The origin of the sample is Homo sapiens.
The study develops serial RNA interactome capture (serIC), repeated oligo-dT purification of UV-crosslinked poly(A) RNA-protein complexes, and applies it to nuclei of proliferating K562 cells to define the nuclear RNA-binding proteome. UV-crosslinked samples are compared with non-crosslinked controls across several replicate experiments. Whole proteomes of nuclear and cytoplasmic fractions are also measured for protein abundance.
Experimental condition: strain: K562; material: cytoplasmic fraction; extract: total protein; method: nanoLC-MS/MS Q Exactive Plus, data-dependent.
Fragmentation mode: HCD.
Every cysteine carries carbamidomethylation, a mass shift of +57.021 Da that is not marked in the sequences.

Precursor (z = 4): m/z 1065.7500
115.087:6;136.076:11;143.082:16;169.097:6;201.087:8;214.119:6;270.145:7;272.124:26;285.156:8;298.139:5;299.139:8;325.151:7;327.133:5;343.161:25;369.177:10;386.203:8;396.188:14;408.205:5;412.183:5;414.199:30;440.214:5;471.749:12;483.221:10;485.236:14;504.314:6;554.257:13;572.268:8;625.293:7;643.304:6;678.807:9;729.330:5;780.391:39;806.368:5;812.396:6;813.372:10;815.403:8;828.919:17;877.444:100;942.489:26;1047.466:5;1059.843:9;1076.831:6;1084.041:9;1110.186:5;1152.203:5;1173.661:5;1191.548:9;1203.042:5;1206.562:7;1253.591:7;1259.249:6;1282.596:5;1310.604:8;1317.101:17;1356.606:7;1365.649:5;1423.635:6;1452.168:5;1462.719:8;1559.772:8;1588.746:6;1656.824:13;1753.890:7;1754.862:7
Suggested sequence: AAEAAASAYYNPGNPHNVYMPTSQPPPPPYYPPEDKKTQ with an M+1 precursor (0.45); or AAEAAASAYYN(deam)PGNPHNVYMPTSQPPPPPYYPPEDKKTQ (0.20); or AAEAAASAYYNPGNPHN(deam)VYMPTSQPPPPPYYPPEDKKTQ (0.10); or AAEAAASAYYNPGN(deam)PHNVYMPTSQPPPPPYYPPEDKKTQ (0.10)
Protein: WW domain-binding protein 2 (WBP2, Q969T9)
Ions assigned for the leading candidate: 115.087 (a2), 136.076 (Y immonium), 143.082 (b2), 201.087 (int. AE), 214.119 (int. NV), 272.124 (b3), 299.139 (int. YY-CO), 325.151 (b4-H2O), 327.133 (int. YY), 343.161 (b4), 386.203 (a5), 396.188 (b5-H2O), 414.199 (b5), 471.749 (y8²⁺), 485.236 (b6), 504.314 (y4), 554.257 (b7-H2O), 572.268 (b7), 625.293 (b8-H2O), 643.304 (b8), 780.391 (y13²⁺), 806.368 (b9), 828.919 (y14²⁺), 877.444 (y15²⁺), 942.489 (y8), 1084.041 (y19²⁺), 1282.596 (y34³⁺), 1462.719 (y12), 1559.772 (y13), 1656.824 (y14), 1753.890 (y15)